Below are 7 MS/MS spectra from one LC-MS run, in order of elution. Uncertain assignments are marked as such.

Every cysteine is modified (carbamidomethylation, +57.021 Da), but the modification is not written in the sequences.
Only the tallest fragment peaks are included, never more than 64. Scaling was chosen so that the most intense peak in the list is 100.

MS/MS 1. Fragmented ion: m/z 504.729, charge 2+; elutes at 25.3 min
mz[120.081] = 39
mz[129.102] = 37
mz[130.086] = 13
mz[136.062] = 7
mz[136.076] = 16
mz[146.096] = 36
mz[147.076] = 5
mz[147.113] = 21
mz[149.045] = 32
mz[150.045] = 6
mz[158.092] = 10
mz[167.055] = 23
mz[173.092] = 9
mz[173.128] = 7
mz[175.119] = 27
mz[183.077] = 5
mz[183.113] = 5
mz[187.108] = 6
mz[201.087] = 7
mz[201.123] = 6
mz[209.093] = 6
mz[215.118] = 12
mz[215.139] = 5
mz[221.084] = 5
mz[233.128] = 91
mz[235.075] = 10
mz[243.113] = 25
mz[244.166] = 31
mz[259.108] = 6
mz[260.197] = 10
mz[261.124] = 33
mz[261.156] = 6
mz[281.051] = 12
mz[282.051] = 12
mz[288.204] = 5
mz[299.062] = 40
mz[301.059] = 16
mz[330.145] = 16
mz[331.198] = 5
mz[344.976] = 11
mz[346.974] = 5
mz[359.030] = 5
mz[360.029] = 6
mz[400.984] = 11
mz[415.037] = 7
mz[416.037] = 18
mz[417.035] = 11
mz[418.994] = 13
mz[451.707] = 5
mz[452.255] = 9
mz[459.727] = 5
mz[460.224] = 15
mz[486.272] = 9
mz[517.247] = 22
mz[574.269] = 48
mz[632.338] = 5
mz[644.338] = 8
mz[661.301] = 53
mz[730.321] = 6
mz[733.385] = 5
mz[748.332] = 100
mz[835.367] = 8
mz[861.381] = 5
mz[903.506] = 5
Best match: [Delta:H(2)C(2)]-FSSSGGGGGGGR
ID confidence: 80%
Other candidates: anything else (20%)
Observed mass: 1007.443 Da
Matched peaks: 175.119 y1 | 460.224 y6 | 517.247 y7 | 574.269 y8 | 661.301 y9 | 748.332 y10 | 835.367 y11 | 261.124 b2 | 158.092 y1-NH3 | 730.321 y10-H2O | 243.113 b2-H2O | 330.145 b3-H2O | 146.096 a1 | 233.128 a2 | 120.081 F immonium

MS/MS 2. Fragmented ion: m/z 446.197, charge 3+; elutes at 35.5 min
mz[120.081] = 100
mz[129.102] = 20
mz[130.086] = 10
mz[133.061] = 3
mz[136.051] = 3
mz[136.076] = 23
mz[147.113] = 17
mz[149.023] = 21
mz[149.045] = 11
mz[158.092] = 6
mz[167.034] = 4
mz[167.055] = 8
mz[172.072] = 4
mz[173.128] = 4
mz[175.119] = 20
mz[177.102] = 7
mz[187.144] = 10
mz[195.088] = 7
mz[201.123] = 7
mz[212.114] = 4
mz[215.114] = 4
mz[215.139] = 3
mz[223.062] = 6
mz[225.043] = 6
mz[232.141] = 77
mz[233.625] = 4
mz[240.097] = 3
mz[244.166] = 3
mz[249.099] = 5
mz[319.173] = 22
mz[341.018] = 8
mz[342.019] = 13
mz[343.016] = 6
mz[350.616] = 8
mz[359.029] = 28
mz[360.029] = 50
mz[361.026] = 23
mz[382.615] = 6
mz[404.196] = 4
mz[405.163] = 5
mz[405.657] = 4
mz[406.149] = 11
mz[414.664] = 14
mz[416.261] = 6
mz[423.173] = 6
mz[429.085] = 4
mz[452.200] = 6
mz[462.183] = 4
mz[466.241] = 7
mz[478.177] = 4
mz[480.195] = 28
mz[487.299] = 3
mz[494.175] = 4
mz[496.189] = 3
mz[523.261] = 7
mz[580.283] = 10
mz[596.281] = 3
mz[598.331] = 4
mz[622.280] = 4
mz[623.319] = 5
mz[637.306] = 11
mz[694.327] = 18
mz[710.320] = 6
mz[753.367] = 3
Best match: unknown
Observed mass: 1335.569 Da

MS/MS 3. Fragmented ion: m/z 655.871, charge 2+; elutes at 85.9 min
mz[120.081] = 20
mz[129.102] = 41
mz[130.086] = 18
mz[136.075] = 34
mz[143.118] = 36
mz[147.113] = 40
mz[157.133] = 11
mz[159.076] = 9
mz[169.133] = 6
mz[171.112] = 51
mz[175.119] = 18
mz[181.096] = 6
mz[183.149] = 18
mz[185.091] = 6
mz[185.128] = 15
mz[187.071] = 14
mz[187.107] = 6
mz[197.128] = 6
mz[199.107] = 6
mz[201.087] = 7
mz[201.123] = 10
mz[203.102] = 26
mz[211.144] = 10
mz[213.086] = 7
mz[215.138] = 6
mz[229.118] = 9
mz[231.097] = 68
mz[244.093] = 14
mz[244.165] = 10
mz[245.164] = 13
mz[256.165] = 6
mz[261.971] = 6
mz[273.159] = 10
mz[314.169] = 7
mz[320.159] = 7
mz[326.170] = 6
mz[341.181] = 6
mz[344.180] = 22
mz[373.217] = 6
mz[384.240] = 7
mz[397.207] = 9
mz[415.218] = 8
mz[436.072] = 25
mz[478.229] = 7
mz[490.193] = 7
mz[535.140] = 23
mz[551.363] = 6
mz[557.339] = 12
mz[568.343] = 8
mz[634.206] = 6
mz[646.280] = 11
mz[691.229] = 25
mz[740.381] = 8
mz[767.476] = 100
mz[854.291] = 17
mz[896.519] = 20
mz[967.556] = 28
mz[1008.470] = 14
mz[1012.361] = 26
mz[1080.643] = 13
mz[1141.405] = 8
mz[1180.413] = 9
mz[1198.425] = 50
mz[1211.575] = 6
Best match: TELAEPIAIRPT
ID confidence: 99%
Backbone bonds with an ion: 6 of 11
Observed mass: 1309.727 Da
Cleavage: one end was not made by the enzyme
Matched peaks: 373.217 y3 | 557.339 y5 | 767.476 y7 | 384.240 y7²⁺ | 896.519 y8 | 967.556 y9 | 1080.643 y10 | 231.097 b2 | 344.180 b3 | 415.218 b4 | 199.107 y2-H2O | 213.086 b2-H2O | 326.170 b3-H2O | 397.207 b4-H2O | 203.102 a2 | 314.169 internal ELA | 551.363 internal PIAIR

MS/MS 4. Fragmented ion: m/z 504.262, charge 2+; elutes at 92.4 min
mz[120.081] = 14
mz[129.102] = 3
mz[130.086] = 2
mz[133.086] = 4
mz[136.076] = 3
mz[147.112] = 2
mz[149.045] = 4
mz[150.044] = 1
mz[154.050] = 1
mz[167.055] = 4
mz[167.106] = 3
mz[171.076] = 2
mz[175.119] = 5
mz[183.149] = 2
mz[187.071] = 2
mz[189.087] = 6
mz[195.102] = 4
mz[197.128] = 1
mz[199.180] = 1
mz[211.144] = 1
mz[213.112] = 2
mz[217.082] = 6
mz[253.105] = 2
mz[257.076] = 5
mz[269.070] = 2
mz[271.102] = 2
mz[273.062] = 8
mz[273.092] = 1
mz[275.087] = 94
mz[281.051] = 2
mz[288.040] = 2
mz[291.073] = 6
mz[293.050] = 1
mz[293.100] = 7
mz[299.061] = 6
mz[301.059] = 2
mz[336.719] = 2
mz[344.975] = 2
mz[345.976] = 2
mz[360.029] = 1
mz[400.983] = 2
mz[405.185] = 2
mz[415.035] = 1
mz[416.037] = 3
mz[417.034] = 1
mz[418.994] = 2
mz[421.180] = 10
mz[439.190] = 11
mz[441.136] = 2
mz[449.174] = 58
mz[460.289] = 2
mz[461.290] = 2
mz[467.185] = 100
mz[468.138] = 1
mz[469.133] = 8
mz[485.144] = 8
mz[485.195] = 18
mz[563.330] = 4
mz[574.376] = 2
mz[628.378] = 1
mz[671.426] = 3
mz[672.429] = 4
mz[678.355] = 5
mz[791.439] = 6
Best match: SEIDQLFR
ID confidence: 55%
Other candidates: anything else (45%)
Observed mass: 1006.509 Da
Matched peaks: 175.119 y1 | 563.330 y4 | 678.355 y5 | 791.439 y6 | 217.082 b2 | 189.087 a2 | 120.081 F immonium

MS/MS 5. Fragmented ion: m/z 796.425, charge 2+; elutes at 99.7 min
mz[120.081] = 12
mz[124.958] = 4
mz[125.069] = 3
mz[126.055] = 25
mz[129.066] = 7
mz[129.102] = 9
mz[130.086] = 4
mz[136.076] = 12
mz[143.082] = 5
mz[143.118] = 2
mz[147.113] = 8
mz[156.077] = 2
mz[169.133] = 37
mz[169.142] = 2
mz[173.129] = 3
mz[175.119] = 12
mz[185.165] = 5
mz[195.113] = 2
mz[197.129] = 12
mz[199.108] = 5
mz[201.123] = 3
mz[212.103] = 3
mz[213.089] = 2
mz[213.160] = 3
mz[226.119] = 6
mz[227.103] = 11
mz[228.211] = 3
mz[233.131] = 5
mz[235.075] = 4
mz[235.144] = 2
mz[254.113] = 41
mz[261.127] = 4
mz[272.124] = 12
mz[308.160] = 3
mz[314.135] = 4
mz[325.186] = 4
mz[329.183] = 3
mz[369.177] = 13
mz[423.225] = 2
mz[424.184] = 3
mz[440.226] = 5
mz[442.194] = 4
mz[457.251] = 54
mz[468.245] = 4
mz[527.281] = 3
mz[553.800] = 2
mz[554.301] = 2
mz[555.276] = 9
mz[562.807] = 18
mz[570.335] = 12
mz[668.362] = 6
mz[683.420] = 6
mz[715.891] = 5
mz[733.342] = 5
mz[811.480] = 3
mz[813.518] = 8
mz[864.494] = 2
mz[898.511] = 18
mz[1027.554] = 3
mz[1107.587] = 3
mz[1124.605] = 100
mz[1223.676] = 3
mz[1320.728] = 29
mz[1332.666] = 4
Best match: [Acetyl]-TQPVPESQLLPGQR
ID confidence: 90%
Backbone bonds with an ion: 10 of 13
Observed mass: 1590.835 Da
Matched peaks: 175.119 y1 | 457.251 y4 | 570.335 y5 | 683.420 y6 | 811.480 y7 | 898.511 y8 | 1027.554 y9 | 1124.605 y10 | 562.807 y10²⁺ | 1223.676 y11 | 1320.728 y12 | 272.124 b2 | 369.177 b3 | 468.245 b4 | 440.226 y4-NH3 | 1107.587 y10-NH3 | 553.800 y10-H2O²⁺ | 715.891 y13-H2O²⁺ | 254.113 b2-H2O | 169.133 internal PV-CO | 197.129 internal PV | 199.108 internal PE-CO | 226.119 internal QP | 227.103 internal PE | 314.135 internal PES | 325.186 internal QPV | 329.183 internal SQL | 423.225 internal PVPE | 442.194 internal PESQ | 555.276 internal PESQL | 668.362 internal PESQLL | 554.301 y10-H2O²⁺ M+1

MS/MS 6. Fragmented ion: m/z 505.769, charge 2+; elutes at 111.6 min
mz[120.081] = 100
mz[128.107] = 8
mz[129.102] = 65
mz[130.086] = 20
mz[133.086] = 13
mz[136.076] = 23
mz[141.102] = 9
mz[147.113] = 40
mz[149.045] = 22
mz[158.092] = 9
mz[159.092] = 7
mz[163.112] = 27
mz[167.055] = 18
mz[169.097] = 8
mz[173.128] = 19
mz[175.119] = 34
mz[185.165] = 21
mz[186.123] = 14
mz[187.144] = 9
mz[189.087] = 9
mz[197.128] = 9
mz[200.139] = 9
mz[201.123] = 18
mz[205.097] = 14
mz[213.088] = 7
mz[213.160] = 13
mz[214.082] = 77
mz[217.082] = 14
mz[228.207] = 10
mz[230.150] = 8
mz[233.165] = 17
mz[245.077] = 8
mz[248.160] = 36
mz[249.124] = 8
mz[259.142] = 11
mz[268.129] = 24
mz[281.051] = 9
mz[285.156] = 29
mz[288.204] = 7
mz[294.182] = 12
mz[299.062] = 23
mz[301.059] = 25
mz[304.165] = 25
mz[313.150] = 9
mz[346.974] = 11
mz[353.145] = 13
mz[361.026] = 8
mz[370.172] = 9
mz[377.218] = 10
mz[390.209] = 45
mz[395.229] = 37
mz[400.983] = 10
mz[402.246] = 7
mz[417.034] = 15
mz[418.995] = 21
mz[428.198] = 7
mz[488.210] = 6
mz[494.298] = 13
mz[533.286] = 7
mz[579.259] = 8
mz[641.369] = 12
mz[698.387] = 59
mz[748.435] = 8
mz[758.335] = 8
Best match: [Acetyl]-GNVGFVFTK
ID confidence: 90%
Backbone bonds with an ion: 7 of 8
Observed mass: 1009.523 Da
Matched peaks: 147.113 y1 | 248.160 y2 | 395.229 y3 | 494.298 y4 | 641.369 y5 | 698.387 y6 | 214.082 b2 | 313.150 b3 | 370.172 b4 | 129.102 y1-H2O | 130.086 y1-NH3 | 230.150 y2-H2O | 377.218 y3-H2O | 353.145 b4-NH3 | 285.156 a3 | 304.165 internal VGF | 120.081 F immonium

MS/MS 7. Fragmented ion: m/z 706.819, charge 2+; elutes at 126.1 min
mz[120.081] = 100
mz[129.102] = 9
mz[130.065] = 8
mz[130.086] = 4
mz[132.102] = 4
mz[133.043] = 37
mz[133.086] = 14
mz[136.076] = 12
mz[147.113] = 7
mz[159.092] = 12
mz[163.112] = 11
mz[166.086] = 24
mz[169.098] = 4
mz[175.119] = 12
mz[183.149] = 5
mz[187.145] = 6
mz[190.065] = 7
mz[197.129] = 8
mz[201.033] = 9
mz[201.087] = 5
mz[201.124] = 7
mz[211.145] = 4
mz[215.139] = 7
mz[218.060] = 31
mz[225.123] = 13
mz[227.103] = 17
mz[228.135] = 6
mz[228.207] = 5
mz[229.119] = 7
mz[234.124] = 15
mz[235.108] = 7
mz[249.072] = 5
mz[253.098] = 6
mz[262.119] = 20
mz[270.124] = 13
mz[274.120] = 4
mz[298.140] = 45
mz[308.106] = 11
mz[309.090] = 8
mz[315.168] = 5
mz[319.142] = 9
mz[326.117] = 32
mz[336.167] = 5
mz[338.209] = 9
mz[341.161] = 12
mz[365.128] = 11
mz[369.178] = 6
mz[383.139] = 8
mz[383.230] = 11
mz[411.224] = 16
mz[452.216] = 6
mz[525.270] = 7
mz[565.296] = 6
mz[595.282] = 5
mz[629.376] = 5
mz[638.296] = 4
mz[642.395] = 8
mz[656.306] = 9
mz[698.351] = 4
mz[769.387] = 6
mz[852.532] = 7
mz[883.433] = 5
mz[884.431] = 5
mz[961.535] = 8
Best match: WTAPEAINFGCF
ID confidence: 99%
Backbone bonds with an ion: 6 of 11
Observed mass: 1411.623 Da
Cleavage: one end was not made by the enzyme
Matched peaks: 166.086 y1 | 326.117 y2 | 383.139 y3 | 656.306 b6 | 769.387 b7 | 883.433 b8 | 308.106 y2-H2O | 365.128 y3-H2O | 270.124 b2-H2O | 341.161 b3-H2O | 638.296 b6-H2O | 298.140 internal APE | 319.142 internal NFG | 369.178 internal APEA | 411.224 internal PEAI | 525.270 internal PEAIN | 120.081 F immonium | 133.043 C(cam) immonium | 159.092 W immonium

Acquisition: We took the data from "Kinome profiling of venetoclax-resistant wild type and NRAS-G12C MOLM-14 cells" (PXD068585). Sampled organism(s): Homo sapiens. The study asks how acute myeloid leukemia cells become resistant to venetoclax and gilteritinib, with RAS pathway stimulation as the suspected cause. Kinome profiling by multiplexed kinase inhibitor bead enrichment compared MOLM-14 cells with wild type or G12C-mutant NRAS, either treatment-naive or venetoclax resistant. Cell lysates (1 mg protein) enriched on multiplexed kinase inhibitor beads, eluted, reduced/alkylated, trypsin digested, C18 desalted; 120-min C18 nanoLC gradient, Orbitrap DDA (HCD, 20 dependent scans). The sample: strain: MOLM-14; material: cells; genotype: NRAS G12C; extract: multiplexed kinase inhibitor bead enrichment. The protease used was trypsin. Precursors were fragmented using HCD; instrument: Q Exactive HF.